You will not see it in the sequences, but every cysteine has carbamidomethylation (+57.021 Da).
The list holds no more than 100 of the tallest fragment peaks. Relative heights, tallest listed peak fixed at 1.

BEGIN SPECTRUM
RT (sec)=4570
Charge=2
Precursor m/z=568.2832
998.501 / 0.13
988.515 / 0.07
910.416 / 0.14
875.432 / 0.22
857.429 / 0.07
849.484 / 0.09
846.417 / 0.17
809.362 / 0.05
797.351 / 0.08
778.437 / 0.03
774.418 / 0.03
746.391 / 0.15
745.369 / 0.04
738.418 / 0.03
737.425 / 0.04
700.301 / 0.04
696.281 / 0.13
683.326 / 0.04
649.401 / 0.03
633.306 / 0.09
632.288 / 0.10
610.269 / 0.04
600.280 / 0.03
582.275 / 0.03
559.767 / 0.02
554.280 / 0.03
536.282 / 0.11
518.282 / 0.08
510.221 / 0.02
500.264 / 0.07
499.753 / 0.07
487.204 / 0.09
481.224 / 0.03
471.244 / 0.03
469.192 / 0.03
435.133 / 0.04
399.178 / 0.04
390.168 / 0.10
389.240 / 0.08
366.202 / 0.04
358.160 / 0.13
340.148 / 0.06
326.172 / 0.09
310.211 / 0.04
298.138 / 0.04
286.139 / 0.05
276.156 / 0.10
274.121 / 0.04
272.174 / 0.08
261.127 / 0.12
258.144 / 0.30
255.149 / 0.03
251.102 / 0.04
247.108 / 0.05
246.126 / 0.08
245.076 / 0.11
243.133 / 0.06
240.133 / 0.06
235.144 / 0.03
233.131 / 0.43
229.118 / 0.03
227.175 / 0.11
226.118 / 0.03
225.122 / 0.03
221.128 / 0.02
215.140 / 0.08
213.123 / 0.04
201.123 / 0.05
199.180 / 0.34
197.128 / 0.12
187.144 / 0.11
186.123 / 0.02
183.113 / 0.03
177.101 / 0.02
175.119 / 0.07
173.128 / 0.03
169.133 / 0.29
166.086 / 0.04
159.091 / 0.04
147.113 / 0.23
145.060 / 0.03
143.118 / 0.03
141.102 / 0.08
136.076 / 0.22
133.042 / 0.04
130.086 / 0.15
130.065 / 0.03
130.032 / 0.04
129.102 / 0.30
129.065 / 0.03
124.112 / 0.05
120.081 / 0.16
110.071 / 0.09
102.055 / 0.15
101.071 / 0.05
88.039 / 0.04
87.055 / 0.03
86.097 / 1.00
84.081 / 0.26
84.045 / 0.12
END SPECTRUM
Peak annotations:
- y(1) +K, 147.113
- y(2) +E, 276.156
- y(3) +I, 389.240
- y(4) +E, 518.282
- y(5) +D, 633.306
- y(6) +L, 746.391
- y(7) +E, 875.432
- y(8) +L, 988.515
- b(2) +M(+15.99)L, 261.127
- b(3) +E, 390.168
- y(1)-H2O, 129.102
- y(1)-NH3, 130.086
- y(2)-H2O, 258.144
- y(4)-H2O, 500.264
- y(7)-H2O, 857.429
- b(2)-CH4SO, 197.128
- b(3)-CH4SO, 326.172
- b(5)-CH4SO, 554.280
- b(6)-CH4SO, 683.326
- a(2), 233.131
- precursor-CH4SO(2+), 536.282
- precursor-NH3(2+), 559.767
- int ELD-H2O, 340.148
- int ELD, 358.160
- int LELD, 471.244
- int ELDE, 487.204
- imm E-H2O, 84.045
- imm K-NH3, 84.081
- imm L/I, 86.097
- imm D, 88.039
- imm E, 102.055
Plausible peptides:
1) M(+15.99)LELDEIEK - 0.99
Modifications: oxidation on M1
Theoretical neutral mass: 1134.5478 Da
Error: +3.5 ppm
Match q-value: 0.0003
From protein: Proteasome subunit alpha type (MEDL_61506, A0A8S3UW39)
Residues: 133-141
Taxon: Mytilus edulis
Measured neutral mass: 1134.552 Da

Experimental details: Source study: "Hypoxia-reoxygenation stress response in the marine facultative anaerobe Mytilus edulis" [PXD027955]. Sample source (organism): Mytilus edulis. Experimental condition: material: digestive gland mitochondria; extract: phosphoprotein enrichment; treatment: hypoxia-reoxygenation (10 min anoxia, 15 min reoxygenation). Digestion of the proteins employed trypsin. MS used: Q Exactive.